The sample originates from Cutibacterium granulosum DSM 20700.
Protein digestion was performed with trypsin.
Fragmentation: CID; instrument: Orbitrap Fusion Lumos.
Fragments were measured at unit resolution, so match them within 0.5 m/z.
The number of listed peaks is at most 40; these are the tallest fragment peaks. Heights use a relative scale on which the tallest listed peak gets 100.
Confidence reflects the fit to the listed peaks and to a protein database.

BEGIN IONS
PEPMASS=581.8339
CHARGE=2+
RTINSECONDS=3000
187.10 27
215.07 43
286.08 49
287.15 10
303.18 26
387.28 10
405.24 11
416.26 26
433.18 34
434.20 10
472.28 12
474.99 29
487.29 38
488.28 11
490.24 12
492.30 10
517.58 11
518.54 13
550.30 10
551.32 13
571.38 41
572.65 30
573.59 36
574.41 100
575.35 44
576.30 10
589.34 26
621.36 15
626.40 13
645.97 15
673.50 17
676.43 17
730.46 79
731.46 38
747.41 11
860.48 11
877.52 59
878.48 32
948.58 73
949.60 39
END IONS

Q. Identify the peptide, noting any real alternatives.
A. TLAFGVSALQR (confident)

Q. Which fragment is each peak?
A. 187.10 is a2; 215.07 is b2; 286.08 is b3; 303.18 is y2; 405.24 is a4; 416.26 is y3; 433.18 is b4; 434.20 is b4 iso1; 472.28 is b5-H2O; 474.99 is y9++; 487.29 is y4; 488.28 is y4 iso1; 490.24 is b5; 571.38 is b6-H2O; 572.65 is precursor-H2O++; 574.41 is y5; 575.35 is y5 iso1; 589.34 is b6; 673.50 is y6; 676.43 is b7; 730.46 is y7; 731.46 is y7 iso1; 747.41 is b8; 860.48 is b9; 877.52 is y8; 878.48 is y8 iso1; 948.58 is y9; 949.60 is y9 iso1

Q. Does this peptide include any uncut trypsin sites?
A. Missed sites: 0.

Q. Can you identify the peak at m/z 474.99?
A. The peak at m/z 474.99 is assigned to y9++, which represents the last 9 residues (AFGVSALQR), charge 2+.

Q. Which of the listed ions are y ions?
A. y2, y3, y4, y5, y6, y7, y8 and y9.